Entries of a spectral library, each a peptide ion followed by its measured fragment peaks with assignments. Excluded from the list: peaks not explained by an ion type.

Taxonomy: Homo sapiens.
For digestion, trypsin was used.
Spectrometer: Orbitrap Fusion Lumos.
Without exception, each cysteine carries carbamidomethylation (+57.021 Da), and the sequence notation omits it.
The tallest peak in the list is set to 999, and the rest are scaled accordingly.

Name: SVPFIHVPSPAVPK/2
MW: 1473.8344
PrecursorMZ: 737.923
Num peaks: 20
129.102 248 y1-H2O
130.087 104 y1-NH3
147.112 245 y1
159.112 204 a2
226.155 238 y2-H2O
237.135 162 int(HV)
244.165 999 y2
245.128 251 int(PF)
358.212 143 int(PFI)
452.252 152 int(PSPAV)
495.271 132 int(PFIH)
511.333 130 y5
594.340 332 int(PFIHV)
644.875 204 y12²⁺
645.374 291 y12²⁺+i
681.375 115 b6
695.409 495 y7
780.438 206 b7
931.518 337 y9
1231.689 148 b12
Est. probability: 0.99